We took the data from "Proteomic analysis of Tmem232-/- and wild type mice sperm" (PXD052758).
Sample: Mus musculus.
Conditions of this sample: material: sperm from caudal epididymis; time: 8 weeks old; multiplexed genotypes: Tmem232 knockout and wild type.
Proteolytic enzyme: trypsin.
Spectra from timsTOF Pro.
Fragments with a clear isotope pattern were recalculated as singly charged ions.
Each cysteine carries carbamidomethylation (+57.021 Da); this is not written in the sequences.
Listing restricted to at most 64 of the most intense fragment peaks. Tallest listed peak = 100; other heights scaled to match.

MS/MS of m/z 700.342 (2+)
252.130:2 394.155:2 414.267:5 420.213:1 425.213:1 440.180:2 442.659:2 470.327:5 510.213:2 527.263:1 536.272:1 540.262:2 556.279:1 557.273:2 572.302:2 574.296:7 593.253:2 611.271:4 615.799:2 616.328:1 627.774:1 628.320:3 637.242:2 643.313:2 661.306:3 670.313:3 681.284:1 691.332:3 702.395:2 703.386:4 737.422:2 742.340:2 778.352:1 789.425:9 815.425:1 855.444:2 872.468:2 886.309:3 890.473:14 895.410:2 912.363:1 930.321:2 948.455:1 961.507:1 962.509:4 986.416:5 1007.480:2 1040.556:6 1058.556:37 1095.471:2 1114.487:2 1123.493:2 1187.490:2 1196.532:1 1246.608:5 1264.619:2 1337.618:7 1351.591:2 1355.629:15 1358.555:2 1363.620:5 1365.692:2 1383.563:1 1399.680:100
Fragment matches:
| m/z | ion |
|---|---|
| 414.267 | y4 |
| 574.296 | y5 |
| 702.395 | y6 |
| 789.425 | y7 |
| 890.473 | y8 |
| 961.507 | y9 |
| 1058.556 | y10 |
| 510.213 | b5 |
| 611.271 | b6 |
| 986.416 | b9 |
| 1196.532 | b11 |
| 557.273 | y5-17 |
| 872.468 | y8-18 |
| 1040.556 | y10-18 |
| 593.253 | b6-18 |
| 691.332 | prec-18(2+) |
| 1399.680 | prec |
Best hit: (-17.03)-QTEPATSKCPIGK, probability 0.99
Chemical formula: C59H98N16O21S | Explained intensity: 64% | Bond coverage: 8 of 12 | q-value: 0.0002 | Neutral mass: 1398.669 Da